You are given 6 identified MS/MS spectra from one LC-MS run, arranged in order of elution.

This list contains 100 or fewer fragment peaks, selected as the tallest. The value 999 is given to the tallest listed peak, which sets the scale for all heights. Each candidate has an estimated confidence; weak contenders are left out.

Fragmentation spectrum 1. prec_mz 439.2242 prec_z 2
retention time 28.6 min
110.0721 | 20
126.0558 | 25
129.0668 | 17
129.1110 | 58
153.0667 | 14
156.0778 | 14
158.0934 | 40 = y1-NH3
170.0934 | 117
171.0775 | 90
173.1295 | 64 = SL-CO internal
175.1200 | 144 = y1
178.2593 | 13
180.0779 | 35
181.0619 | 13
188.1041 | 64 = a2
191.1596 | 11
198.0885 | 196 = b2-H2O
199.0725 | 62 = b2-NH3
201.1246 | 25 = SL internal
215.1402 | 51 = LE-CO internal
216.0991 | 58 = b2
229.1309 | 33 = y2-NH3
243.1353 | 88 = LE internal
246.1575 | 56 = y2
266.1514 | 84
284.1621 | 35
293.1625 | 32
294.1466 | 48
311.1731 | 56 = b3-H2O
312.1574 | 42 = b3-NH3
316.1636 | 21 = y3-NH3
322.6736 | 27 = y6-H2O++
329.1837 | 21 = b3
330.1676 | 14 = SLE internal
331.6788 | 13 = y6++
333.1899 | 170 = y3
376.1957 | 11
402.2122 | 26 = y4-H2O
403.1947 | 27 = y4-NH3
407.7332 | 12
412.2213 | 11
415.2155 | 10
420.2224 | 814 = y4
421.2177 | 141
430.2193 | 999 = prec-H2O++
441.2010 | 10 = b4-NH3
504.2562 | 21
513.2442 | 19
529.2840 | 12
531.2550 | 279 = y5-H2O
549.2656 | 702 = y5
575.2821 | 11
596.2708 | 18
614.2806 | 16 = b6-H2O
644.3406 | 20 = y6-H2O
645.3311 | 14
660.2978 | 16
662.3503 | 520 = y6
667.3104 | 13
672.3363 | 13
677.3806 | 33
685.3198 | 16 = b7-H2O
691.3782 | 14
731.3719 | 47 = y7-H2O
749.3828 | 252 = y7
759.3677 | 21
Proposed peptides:
  QSLESSAR, 99%
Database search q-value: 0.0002 | Protein's organism: Rhizobium etli

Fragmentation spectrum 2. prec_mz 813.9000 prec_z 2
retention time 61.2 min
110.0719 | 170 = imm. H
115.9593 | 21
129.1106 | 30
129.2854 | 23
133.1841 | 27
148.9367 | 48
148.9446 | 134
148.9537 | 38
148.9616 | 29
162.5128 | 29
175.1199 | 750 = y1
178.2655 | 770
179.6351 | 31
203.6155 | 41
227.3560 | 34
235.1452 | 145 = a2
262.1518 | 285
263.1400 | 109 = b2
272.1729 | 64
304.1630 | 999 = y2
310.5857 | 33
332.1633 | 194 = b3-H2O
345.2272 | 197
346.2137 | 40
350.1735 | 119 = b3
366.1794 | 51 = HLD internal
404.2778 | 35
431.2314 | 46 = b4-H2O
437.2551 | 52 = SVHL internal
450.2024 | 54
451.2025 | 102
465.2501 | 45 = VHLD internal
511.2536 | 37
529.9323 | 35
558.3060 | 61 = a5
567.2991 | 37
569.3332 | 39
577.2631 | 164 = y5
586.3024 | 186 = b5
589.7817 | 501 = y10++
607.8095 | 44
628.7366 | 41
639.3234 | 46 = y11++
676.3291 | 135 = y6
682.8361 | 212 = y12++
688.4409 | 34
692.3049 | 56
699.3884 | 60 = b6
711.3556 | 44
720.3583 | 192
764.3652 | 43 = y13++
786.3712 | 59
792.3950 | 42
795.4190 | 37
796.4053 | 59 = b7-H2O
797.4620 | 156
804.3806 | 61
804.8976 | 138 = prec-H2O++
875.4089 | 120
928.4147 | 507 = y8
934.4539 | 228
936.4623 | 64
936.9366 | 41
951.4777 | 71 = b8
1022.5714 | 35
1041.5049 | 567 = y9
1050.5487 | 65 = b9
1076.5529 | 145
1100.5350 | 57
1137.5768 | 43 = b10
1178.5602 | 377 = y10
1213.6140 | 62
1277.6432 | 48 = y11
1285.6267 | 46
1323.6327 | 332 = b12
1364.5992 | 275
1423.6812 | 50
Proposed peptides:
  VYSVHLDHVSADER, 99%
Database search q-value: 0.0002 | Protein's organism: Rhizobium etli

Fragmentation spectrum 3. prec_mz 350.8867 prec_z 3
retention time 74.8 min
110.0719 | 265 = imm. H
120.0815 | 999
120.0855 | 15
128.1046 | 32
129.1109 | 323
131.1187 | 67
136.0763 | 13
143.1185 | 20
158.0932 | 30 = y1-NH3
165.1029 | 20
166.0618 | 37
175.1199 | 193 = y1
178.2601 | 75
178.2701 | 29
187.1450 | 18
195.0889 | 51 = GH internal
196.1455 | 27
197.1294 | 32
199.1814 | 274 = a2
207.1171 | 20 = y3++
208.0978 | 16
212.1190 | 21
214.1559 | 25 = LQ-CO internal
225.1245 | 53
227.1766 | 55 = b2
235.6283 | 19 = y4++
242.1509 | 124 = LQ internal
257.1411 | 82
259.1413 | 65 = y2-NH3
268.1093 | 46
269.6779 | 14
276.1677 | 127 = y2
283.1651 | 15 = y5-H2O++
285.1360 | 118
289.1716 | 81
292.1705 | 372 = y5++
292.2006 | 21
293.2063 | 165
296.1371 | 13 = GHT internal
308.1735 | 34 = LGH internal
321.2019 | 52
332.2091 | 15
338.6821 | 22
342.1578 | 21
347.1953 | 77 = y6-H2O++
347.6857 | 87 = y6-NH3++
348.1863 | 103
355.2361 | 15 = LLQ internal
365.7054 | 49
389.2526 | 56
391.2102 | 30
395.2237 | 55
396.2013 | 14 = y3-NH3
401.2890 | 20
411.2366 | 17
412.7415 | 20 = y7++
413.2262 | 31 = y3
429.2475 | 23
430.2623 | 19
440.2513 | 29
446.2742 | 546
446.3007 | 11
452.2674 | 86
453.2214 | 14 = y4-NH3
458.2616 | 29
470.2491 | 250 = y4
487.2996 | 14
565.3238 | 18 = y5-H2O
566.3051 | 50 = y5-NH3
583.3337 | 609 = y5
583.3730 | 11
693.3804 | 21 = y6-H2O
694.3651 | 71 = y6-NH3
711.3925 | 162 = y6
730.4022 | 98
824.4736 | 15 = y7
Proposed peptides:
  LLLQLGHTR, 99%
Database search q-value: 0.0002 | Protein's organism: Rhizobium etli

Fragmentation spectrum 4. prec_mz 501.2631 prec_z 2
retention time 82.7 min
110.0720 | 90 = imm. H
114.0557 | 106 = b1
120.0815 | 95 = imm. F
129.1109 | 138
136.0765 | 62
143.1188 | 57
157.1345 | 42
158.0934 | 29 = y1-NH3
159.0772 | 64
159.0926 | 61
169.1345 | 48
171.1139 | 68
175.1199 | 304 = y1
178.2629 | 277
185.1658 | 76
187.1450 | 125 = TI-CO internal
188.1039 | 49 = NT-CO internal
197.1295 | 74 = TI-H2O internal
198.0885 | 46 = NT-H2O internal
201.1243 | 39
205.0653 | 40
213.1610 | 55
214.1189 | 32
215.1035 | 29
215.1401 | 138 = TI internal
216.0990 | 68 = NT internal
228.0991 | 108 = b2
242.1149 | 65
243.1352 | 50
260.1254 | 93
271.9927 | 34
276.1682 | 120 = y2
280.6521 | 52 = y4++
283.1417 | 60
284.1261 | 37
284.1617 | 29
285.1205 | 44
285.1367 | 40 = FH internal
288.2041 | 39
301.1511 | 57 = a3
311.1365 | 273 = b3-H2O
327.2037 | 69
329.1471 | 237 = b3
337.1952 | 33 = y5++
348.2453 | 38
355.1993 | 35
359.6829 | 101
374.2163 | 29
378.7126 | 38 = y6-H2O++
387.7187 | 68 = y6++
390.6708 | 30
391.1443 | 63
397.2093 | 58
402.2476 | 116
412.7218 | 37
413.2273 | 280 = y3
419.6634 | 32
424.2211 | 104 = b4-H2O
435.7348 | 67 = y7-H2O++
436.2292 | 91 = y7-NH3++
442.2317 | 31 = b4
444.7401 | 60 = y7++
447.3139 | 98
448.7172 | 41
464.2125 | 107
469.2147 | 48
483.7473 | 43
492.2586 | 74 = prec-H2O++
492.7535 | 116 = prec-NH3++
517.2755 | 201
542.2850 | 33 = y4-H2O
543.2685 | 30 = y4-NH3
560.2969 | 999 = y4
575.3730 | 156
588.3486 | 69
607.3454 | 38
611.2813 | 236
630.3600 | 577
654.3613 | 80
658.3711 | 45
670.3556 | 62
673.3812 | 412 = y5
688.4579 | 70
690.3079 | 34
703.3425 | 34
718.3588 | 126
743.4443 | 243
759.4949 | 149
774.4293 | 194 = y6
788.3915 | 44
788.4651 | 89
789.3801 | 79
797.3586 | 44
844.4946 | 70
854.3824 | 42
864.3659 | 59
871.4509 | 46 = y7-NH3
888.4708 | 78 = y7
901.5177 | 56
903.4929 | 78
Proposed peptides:
  (ac)-ANTIFHTR, 99%
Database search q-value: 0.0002 | Protein's organism: Rhizobium etli

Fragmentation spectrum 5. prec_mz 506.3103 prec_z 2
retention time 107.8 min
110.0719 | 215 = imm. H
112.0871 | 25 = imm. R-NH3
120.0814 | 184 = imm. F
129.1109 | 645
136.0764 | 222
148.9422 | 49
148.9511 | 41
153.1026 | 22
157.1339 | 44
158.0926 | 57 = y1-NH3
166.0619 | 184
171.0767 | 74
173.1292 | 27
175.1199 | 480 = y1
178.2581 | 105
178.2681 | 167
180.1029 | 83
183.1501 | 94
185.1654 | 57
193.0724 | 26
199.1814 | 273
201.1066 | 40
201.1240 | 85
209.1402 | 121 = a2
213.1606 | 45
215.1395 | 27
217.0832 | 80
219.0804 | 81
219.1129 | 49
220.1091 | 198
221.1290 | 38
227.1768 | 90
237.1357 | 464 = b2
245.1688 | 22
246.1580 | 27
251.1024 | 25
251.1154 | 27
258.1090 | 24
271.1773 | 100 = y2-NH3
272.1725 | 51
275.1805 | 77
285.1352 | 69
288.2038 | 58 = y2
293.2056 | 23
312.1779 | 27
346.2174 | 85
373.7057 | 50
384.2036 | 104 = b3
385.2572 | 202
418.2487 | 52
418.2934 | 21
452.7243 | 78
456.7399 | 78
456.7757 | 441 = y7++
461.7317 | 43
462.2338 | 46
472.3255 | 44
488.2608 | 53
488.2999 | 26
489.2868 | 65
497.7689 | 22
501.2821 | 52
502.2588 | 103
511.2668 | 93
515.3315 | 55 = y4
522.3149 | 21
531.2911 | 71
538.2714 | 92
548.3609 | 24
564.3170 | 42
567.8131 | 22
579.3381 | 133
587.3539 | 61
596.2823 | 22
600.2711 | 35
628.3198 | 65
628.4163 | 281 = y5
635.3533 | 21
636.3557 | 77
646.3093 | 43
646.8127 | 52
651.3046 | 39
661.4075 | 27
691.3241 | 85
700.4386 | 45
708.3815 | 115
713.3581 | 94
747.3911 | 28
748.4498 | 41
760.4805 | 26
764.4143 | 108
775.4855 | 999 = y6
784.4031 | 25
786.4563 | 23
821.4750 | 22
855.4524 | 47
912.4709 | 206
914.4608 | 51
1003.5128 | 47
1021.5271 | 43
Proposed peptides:
  VHFLNLLR, 99%
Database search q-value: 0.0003 | Protein's organism: Rhizobium etli

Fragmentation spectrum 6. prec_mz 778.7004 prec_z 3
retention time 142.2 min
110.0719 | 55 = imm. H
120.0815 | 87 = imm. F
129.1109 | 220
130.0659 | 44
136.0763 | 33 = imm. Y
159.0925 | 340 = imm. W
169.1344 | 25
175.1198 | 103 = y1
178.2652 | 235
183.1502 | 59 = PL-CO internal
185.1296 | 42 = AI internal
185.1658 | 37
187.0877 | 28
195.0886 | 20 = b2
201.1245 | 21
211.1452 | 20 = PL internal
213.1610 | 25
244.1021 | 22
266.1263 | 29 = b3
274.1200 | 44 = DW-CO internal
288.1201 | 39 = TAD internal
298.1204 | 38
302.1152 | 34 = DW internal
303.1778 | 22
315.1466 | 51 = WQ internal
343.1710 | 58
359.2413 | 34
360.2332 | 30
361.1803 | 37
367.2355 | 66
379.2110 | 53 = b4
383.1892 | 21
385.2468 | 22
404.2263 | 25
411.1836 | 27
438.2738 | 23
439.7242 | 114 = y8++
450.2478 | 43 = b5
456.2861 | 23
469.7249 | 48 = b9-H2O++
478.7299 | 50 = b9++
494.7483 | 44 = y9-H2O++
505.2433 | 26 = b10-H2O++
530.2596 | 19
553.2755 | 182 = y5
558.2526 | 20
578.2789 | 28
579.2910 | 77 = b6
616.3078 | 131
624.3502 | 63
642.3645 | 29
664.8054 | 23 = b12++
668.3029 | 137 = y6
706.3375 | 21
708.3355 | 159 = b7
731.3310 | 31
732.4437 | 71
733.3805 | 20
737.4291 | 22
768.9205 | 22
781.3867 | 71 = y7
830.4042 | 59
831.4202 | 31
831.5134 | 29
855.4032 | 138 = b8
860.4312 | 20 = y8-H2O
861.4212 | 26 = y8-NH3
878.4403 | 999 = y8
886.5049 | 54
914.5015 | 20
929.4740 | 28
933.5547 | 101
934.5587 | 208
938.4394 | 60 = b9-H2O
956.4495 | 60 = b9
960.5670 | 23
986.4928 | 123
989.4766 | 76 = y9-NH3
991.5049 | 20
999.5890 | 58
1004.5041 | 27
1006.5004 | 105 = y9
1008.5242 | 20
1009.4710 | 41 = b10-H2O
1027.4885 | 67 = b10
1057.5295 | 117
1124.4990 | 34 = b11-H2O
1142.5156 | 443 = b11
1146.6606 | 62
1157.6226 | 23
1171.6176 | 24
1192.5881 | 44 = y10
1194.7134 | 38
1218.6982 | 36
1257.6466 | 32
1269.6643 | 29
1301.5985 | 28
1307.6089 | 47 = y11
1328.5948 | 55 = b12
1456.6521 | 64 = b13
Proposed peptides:
  HGAIAEEFTADWQPLDGGTYR, 99%
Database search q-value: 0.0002 | Protein's organism: Rhizobium etli

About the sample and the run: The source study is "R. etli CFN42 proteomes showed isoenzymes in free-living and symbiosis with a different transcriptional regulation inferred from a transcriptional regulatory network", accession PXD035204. The sample was prepared from Rhizobium etli CFN 42. Experimental condition: strain: CFN42; material: bacteroids from root nodules; setting: symbiosis with Phaseolus vulgaris; time: 18 days post-inoculation. The protease here was trypsin. Precursors were fragmented using HCD; instrument: LTQ.